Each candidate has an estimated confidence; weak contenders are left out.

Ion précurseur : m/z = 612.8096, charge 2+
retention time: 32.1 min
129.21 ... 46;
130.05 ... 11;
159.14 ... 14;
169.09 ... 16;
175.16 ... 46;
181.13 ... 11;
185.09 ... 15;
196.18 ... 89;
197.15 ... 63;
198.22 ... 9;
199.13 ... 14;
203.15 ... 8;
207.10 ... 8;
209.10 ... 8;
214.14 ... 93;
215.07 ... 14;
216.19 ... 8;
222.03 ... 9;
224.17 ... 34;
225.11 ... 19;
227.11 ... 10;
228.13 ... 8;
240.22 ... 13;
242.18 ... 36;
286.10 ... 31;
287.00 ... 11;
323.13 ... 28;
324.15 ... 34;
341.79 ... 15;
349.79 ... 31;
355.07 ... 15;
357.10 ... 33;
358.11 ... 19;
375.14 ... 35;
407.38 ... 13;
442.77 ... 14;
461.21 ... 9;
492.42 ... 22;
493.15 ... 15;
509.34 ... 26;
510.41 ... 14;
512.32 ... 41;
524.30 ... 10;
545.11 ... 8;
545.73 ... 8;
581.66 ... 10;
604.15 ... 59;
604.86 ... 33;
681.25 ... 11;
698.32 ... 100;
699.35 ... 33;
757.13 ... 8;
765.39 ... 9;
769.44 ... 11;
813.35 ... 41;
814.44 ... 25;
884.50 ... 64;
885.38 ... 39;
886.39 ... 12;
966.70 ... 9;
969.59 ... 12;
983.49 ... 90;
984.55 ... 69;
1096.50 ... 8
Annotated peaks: 159.14 [W immonium]; 175.16 [y1]; 214.14 [a2]; 224.17 [b2-H2O]; 242.18 [b2]; 323.13 [b3-H2O]; 324.15 [b3-NH3]; 349.79 [y5^2+]; 375.14 [y3]; 407.38 [y6^2+]; 442.77 [y7^2+]; 461.21 [b8^2+]; 492.42 [y8^2+]; 509.34 [b5-H2O]; 512.32 [y4]; 604.15 [parent-H2O^2+]; 698.32 [y5]; 699.35 [y5 isotope]; 813.35 [y6]; 814.44 [y6 isotope]; 884.50 [y7]; 885.38 [y7 isotope]; 983.49 [y8]; 984.55 [y8 isotope]; 1096.50 [y9]
Putative IDs:
1. QIVADWHAER 0.99
Calculated mass: 1223.6047 Da
Matched intensity: 60%
Bond coverage: 9 of 9
From protein: Precorrin-6A synthase (Deacetylating) (cobF, A0R3P7)
Residues: 78-87
Taxon: Mycolicibacterium smegmatis
Measured neutral mass: 1223.605 Da
Order taken from the database: none

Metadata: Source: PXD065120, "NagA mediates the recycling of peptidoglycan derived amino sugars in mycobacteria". organism=Mycolicibacterium smegmatis. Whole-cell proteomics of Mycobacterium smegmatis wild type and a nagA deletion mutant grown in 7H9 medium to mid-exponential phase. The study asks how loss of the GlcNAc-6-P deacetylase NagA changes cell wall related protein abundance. Experimental condition: material: whole cells; medium: Middlebrook 7H9; time: mid-exponential phase (OD600 0.8); genotype: nagA deletion mutant. Proteolysis: trypsin. Run on Orbitrap Fusion. Expect fragment mass errors of up to 0.5 m/z.